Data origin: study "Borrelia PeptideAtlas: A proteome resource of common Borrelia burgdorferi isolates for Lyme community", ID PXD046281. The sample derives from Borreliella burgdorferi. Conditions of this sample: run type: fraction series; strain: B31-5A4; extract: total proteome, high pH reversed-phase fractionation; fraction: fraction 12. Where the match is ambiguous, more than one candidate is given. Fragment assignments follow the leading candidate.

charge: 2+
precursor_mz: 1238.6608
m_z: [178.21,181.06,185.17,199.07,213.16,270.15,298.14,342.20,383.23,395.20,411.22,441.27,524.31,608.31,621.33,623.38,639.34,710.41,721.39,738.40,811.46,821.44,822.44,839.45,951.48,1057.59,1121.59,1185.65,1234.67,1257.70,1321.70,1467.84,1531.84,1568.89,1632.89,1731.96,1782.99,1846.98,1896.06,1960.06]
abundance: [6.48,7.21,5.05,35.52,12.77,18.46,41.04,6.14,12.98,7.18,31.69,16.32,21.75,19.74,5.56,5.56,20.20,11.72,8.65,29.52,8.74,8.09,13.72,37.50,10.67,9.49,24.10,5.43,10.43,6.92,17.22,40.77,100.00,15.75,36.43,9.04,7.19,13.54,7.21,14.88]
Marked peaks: 342.20 is internal LLD, 395.20 is y3, 441.27 is internal VLLD, 608.31 is y6, 721.39 is y7, 822.44 is y8, 951.48 is y9, 1057.59 is y11-CH4SO, 1121.59 is y11, 1234.67 is y12, 1257.70 is y13-CH4SO, 1321.70 is y13, 1467.84 is y15-CH4SO, 1531.84 is y15, 1568.89 is y16-CH4SO, 1632.89 is y16, 1731.96 is y17, 1782.99 is y18-CH4SO, 1846.98 is y18, 1896.06 is y19-CH4SO, 1960.06 is y19
Match: [Acetyl]-DM[Oxidation]VLLDVTPLSLGIETLGGVM[Oxidation]TK (90%)
Mods: acetylation on the N-terminus, oxidation on M2 and oxidation on M21; Calculated monoisotopic mass: 2475.2852 Da; Observed mass: 2475.307 Da; Order taken from the database: D1-L4, P9-L10, G13-I14, G18-V20, M21-K23